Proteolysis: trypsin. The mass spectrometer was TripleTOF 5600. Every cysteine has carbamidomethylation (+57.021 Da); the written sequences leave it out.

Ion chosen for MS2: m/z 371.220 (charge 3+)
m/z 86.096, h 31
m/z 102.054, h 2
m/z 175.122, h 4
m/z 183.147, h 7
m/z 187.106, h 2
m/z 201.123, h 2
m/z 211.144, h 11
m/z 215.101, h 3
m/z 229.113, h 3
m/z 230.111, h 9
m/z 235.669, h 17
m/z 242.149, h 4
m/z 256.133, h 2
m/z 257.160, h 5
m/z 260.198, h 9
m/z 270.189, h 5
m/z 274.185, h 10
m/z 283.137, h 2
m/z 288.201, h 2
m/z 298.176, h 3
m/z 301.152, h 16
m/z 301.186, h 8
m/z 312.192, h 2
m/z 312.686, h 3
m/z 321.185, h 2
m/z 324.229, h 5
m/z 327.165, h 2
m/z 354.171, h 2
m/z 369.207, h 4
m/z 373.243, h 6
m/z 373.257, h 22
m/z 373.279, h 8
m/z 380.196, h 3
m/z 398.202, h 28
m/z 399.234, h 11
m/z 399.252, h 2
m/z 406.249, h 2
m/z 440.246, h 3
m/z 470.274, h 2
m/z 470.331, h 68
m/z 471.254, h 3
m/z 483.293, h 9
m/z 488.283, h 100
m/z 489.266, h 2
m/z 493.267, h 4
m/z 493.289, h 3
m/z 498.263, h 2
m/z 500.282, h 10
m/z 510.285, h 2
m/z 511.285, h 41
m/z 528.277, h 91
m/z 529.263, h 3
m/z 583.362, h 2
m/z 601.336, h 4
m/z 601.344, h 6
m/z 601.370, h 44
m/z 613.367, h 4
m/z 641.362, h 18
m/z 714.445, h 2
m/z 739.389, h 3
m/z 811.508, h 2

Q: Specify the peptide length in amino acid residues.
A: Peptide length = 11 residues.

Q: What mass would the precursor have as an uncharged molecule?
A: It is 1110.638 Da, since (m/z − 1.00728) × 3 gives that value.

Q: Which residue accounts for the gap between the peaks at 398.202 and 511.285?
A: The gap comes to 113.083. The residue that fits is leucine or isoleucine (L/I), residue mass 113.084.

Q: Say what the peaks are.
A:
274.185  y2+ +VR
373.257  y3+ +V
488.283  y4+ +D
601.370  y5+ +I
301.186  y5++
714.445  y6+ +I
811.508  y7+ +P
406.249  y7++
230.111  b3+ +TGA
301.152  b4+ +A
398.202  b5+ +P
511.285  b6+ +I
739.389  b8+ +ID
257.160  y2-NH3+
470.274  y4-H2O+
471.254  y4-NH3+
583.362  y5-H2O+
283.137  b4-H2O+
380.196  b5-H2O+
493.267  b6-H2O+
483.293  a6+
183.147  int(PI-CO)
187.106  int(DV-CO)
211.144  int(PI)
215.101  int(DV)
324.229  int(PII)
86.096  Imm-L/I

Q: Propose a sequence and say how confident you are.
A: TGAAPIIDVVR
ID confidence: 0.99